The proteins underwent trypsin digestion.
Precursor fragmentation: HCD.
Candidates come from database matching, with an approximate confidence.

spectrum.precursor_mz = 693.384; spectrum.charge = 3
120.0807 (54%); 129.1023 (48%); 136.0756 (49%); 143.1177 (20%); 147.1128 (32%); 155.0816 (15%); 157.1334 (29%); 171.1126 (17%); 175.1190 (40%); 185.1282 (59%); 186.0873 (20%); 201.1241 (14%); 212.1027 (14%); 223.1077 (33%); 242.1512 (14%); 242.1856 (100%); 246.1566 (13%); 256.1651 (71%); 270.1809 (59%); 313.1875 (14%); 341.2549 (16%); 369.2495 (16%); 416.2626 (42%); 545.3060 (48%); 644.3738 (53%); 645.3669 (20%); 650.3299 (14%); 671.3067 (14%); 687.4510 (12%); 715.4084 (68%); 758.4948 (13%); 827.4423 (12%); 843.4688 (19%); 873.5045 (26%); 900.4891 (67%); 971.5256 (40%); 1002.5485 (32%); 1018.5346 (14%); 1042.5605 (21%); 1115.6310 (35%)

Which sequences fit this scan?
- LAAIGPGIGQGTAAGQAVEGIAR (near certain)

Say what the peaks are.
256.1651 b3
715.4084 y7
900.4891 y9
185.1282 b2
644.3738 y6
545.3060 y5
416.2626 y4
175.1190 y1
971.5256 y10
157.1334 a2
1042.5605 y11
186.0873 internal GQ
143.1177 internal IG-28
843.4688 y8
171.1126 internal IG
369.2495 b4
341.2549 a4
155.0816 internal GP
242.1512 internal AIG
212.1027 internal GPG
313.1875 internal AAIG
246.1566 y2

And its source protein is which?
ATP synthase subunit c, chloroplastic (atpH, A0A0R6LUL1, Undaria pinnatifida), residues 19 to 41 (shared; other genes: 1).

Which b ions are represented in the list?
b2, b3 and b4.